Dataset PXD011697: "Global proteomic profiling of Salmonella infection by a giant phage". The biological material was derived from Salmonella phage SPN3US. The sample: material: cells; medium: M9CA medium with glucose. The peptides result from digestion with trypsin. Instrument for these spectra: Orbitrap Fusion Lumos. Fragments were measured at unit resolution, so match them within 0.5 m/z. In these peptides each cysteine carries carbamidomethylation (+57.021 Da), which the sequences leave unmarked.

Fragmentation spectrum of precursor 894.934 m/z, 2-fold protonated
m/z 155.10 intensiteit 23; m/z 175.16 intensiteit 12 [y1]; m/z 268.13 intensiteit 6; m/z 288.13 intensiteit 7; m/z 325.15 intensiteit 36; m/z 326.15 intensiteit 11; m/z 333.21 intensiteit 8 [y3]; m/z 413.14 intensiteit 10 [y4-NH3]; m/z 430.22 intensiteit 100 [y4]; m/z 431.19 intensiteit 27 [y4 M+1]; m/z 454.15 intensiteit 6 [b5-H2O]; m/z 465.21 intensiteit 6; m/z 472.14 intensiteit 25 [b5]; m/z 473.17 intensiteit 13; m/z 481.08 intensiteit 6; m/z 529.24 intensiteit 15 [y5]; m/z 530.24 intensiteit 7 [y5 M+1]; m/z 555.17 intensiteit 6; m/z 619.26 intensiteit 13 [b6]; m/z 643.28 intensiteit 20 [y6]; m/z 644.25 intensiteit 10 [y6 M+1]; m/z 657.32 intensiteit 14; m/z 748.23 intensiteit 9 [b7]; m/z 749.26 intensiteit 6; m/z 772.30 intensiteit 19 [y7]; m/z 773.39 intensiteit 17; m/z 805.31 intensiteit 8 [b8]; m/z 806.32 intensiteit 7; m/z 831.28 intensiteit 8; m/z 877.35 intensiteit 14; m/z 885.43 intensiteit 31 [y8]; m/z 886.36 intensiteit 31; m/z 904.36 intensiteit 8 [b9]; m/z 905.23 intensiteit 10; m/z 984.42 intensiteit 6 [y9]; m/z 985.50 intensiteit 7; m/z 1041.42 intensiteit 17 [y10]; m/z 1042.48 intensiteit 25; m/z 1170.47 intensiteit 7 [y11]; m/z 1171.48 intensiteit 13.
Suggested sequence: (+42.01)-AGLGMM(+15.99)EGVLENVPSAR (0.65)